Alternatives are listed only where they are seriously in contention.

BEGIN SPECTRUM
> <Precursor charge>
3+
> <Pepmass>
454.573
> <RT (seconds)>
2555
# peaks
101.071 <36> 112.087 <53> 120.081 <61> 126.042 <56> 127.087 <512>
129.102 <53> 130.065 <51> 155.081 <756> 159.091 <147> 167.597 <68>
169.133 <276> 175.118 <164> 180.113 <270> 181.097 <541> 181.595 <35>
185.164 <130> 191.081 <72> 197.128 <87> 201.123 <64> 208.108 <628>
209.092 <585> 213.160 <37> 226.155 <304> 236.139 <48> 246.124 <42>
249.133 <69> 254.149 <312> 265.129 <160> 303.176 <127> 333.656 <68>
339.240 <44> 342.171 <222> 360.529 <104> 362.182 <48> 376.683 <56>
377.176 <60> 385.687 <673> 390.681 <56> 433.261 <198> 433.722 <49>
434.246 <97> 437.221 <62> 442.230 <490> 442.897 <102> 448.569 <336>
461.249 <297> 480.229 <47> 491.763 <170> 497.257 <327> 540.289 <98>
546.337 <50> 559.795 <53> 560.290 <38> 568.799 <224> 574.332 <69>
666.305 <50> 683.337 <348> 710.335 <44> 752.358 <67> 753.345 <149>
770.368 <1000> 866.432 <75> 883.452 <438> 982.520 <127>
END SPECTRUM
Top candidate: LHDLIWSH[Carbamidomethyl]QR (toss-up); LHDLISWH[Carbamidomethyl]QR (toss-up)
Fragment annotation for the first candidate:
175.118 y1
303.176 y2
497.257 y3
249.133 y3(2+)
770.368 y5
385.687 y5(2+)
883.452 y6
442.230 y6(2+)
480.229 y3-NH3
752.358 y5-H2O
753.345 y5-NH3
376.683 y5-H2O(2+)
377.176 y5-NH3(2+)
866.432 y6-NH3
461.249 b4-H2O
574.332 b5-H2O
448.569 precursor-H2O(3+)
101.071 imm. Q
112.087 imm. R-NH3
159.091 imm. W

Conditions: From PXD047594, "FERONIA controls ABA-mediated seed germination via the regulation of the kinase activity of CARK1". Sample species: Arabidopsis thaliana. Experimental condition: material: immunoprecipitated protein; extract: immunoprecipitation, tryptic digest. Digest: trypsin. Setup: Q Exactive HF, HCD.